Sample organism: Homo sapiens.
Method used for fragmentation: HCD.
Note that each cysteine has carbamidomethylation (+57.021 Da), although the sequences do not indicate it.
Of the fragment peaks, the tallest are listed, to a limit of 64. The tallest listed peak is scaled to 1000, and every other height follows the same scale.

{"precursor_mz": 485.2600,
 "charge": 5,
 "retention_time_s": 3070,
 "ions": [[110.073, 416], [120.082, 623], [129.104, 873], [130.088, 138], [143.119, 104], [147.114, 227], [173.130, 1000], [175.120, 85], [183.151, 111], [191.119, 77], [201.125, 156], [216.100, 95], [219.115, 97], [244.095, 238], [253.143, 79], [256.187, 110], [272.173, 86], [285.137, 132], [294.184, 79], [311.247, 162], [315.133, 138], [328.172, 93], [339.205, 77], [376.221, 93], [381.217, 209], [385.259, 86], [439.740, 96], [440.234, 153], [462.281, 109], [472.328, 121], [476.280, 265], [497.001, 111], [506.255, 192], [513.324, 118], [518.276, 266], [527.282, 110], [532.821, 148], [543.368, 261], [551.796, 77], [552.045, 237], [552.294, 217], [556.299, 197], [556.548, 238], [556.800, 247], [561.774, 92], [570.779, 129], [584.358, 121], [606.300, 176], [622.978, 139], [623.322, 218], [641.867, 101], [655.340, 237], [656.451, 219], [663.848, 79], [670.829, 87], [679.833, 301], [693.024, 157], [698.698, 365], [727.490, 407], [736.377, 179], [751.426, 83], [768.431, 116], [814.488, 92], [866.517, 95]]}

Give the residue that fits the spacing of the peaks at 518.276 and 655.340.
The peaks are 137.064 apart, matching histidine (H) with residue mass 137.059.

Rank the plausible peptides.
SIKPLQFHIFAEDQLHHSFK, very high, 99%

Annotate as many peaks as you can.
173.13 -> a2 | 129.10 -> y1-H2O | 120.08 -> imm. F | 110.07 -> imm. H | 698.70 -> y17+++ | 679.83 -> y11++ | 518.28 -> y4 | 476.28 -> b8++ | 244.10 -> int(DQ) | 655.34 -> y5 | 147.11 -> y1 | 552.29 -> b14+++ | 381.22 -> y3 | 506.26 -> y8++ | 736.38 -> y12++ | 606.30 -> y10++ | 201.13 -> b2 | 440.23 -> y7-NH3++ | 532.82 -> b9++ | 130.09 -> y1-NH3 | 285.14 -> int(FH) | 570.78 -> y9++ | 641.87 -> b11++ | 219.12 -> y5+++ | 439.74 -> y7-H2O++ | 216.10 -> int(DQ-CO) | 328.17 -> y5++ | 814.49 -> b7 | 561.77 -> y9-H2O++ | 670.83 -> y11-H2O++ | 294.18 -> y2 | 339.21 -> int(PLQ)

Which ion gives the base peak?
m/z 173.130 is due to a2, that is, the first 2 residues (SI), charge 1+, minus CO.

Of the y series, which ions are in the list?
y1, y2, y3, y4, y5, y8, y9, y10, y11, y12 and y17.